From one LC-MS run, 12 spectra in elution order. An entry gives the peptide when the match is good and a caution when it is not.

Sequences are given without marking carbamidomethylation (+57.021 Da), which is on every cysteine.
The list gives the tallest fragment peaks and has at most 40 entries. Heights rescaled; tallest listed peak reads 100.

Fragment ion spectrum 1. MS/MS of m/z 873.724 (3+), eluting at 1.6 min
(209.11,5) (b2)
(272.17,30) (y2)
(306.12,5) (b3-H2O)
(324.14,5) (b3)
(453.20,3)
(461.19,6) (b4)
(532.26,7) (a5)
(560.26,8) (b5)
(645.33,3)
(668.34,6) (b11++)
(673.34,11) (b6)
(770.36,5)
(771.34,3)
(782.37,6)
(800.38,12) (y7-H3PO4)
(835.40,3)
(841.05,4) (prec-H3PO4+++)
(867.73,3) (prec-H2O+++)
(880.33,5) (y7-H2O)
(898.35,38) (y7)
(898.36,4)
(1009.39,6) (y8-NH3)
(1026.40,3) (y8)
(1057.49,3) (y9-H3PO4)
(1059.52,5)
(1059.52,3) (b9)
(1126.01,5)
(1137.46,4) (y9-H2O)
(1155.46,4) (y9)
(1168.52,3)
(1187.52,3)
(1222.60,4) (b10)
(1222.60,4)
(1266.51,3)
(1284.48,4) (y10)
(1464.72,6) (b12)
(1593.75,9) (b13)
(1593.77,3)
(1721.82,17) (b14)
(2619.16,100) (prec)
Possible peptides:
1. HADHVLKEEYLEEQPTCST[Phospho]PR: likely
2. HADHVLKEEYLEEQPTCS[Phospho]TPR: long shot
3. HADHVLKEEYLEEQPT[Phospho]CSTPR: long shot
Localization is not certain.

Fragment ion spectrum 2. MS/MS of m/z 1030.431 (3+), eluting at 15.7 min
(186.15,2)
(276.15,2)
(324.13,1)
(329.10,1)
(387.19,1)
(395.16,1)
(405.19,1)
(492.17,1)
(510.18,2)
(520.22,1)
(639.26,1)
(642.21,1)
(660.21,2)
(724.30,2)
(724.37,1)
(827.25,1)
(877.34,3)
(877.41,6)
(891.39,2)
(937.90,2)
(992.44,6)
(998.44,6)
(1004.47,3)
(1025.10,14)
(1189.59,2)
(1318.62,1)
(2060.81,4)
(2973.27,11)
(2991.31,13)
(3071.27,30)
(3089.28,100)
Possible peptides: no confident match

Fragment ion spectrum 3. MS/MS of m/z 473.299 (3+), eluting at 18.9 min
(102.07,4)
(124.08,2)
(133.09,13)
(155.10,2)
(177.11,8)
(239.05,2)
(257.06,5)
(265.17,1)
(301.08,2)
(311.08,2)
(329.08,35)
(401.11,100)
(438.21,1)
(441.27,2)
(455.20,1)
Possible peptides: unknown

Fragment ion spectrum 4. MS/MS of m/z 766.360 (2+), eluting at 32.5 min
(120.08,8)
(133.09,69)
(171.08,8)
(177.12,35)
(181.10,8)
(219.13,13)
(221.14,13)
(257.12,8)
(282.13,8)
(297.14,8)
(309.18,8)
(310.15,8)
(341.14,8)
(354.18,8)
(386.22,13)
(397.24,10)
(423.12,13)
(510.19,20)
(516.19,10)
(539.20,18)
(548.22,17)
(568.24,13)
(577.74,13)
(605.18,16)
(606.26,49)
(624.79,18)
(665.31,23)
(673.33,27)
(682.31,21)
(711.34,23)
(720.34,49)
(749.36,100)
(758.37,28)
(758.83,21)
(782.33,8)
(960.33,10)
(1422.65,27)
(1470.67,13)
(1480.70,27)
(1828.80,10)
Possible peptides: not identified

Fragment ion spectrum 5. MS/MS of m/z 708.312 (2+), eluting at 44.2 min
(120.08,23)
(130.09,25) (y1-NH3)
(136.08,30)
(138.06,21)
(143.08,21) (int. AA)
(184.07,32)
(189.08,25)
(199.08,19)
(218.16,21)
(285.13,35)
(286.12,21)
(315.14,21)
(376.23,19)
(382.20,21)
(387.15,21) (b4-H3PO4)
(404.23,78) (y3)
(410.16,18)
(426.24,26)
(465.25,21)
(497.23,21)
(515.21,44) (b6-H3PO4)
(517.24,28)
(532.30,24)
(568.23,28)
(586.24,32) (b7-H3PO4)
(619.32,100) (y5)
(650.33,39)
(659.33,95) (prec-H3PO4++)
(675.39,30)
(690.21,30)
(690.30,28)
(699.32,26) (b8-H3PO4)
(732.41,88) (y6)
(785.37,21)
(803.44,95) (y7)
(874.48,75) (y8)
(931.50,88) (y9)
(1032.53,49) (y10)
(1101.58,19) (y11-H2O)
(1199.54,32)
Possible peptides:
1. S[Phospho]ESTGAALSQWAK: toss-up
2. SES[Phospho]TGAALSQWAK: toss-up
Localization is not certain.

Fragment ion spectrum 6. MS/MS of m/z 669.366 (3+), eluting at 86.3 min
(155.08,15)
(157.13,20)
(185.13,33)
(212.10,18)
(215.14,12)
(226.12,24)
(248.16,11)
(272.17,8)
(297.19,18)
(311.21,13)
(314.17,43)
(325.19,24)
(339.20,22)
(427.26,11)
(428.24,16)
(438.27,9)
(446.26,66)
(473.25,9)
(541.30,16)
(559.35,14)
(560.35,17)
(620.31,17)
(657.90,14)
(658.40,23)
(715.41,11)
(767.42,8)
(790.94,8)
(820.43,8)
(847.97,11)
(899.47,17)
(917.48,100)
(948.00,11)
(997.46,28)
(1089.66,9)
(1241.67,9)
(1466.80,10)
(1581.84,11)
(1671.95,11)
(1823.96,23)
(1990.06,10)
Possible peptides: no peptide assigned

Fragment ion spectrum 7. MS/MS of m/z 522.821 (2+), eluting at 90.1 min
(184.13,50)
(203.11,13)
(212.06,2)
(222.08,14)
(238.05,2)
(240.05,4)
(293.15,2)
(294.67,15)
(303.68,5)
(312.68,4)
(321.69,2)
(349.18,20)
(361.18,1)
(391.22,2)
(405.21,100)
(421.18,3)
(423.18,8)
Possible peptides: not identified

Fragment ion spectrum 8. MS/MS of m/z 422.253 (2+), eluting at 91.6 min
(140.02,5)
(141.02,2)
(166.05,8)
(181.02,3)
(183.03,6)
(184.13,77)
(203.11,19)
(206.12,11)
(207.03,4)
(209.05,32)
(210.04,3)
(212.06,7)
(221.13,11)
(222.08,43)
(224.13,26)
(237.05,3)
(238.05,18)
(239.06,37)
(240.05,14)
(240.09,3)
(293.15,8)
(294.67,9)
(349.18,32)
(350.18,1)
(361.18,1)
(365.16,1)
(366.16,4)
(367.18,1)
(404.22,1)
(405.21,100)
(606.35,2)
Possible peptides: no peptide assigned

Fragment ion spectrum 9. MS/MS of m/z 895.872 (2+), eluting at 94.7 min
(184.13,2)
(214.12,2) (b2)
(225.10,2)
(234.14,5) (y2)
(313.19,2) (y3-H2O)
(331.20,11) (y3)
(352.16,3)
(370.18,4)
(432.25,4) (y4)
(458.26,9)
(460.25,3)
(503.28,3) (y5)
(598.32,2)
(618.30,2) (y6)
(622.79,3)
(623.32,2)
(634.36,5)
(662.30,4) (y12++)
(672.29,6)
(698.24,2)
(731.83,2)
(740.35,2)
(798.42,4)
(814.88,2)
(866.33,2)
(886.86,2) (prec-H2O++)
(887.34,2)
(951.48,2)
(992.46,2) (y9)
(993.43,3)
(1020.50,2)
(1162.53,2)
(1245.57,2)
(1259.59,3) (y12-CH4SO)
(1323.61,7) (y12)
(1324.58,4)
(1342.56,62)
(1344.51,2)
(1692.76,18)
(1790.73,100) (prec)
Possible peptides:
1. VNSS[Phospho]PSM[Oxidation]CTLDATPSK: likely
2. VNS[Phospho]SPSM[Oxidation]CTLDATPSK: long shot
Localization is not certain.

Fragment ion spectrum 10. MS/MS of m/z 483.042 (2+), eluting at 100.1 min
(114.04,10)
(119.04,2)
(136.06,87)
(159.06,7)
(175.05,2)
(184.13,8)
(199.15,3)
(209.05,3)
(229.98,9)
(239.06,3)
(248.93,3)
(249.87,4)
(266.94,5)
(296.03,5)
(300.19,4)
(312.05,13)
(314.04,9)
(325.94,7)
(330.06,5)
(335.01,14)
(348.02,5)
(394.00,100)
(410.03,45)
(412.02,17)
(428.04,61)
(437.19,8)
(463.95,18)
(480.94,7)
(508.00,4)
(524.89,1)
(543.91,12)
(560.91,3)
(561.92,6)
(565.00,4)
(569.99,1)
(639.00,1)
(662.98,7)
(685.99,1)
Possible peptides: not identified

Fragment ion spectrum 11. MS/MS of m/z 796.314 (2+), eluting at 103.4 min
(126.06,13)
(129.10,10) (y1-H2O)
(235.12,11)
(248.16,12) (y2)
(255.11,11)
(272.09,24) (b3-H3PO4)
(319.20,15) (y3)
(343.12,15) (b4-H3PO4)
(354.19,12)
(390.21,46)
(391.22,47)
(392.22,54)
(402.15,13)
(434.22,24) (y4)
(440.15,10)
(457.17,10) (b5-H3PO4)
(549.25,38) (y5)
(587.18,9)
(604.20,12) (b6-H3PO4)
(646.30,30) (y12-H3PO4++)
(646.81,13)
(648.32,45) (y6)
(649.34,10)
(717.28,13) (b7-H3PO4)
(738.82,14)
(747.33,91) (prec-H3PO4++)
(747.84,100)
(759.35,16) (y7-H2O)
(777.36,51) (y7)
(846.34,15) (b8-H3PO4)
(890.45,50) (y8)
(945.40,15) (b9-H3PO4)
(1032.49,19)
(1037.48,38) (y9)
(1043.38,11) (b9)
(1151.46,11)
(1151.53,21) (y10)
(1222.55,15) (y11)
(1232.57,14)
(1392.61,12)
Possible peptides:
1. SDS[Phospho]ANM[Oxidation]LEVDDATK: toss-up
2. S[Phospho]DSANM[Oxidation]LEVDDATK: toss-up
Localization is not certain.

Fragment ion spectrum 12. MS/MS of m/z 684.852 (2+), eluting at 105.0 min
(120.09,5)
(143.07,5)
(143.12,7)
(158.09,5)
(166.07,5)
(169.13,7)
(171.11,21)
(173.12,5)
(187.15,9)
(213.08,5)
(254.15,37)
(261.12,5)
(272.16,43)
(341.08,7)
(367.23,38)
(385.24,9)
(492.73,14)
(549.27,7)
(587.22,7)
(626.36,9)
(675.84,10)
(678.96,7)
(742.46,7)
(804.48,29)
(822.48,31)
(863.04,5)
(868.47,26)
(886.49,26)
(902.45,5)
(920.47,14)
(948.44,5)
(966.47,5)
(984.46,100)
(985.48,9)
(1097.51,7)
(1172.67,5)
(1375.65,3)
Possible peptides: no reliable match

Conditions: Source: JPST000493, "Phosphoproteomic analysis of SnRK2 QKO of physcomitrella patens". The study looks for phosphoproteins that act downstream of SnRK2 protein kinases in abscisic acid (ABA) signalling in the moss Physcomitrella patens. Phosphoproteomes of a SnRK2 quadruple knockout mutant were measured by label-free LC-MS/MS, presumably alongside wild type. Sample conditions: organism: Physcomitrella patens. Peptides were generated by digestion with trypsin. The peptides were measured on TripleTOF 5600.